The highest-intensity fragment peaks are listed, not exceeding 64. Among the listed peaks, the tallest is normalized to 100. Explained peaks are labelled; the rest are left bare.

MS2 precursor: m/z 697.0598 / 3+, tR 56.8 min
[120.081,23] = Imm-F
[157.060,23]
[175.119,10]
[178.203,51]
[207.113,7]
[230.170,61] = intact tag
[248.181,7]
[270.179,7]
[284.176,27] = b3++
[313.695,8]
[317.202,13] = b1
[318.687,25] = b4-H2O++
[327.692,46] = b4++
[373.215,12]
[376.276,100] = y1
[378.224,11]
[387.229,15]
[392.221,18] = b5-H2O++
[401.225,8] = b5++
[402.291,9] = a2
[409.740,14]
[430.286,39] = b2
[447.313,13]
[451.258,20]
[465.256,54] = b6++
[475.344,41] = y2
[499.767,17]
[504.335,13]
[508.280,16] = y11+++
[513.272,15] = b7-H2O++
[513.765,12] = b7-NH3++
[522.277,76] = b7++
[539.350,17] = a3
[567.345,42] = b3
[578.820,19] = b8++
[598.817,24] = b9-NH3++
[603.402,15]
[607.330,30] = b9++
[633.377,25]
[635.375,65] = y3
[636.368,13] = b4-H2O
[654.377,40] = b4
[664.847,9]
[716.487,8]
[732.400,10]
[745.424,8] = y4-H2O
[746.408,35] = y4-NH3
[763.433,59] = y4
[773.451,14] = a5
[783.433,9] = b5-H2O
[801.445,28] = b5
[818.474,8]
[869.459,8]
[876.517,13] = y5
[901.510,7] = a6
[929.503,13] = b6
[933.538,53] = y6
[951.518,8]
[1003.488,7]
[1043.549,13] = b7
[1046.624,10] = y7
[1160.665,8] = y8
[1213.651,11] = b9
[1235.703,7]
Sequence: [TMT6plex]-SIHSFQNLGIQC[Carbamidomethyl]VK[TMT6plex]
ID confidence: 99%
Not ruled out: -
Monoisotopic mass: 2088.1556 Da | Error: +1.0 ppm | Measured neutral mass: 2088.158 Da | Residues the ladder does not order: none

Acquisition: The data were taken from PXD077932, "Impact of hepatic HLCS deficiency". Organism of origin: Mus musculus. Experimental condition: run type: fraction series; material: liver; genotype: Hlcs floxed; time: 24 h fasted; tmt mix: eGFP-injected control and iCre-injected Hlcs liver knockout; fraction: 11. The sample was digested using trypsin. Which instrument and fragmentation? Orbitrap Fusion Lumos and HCD.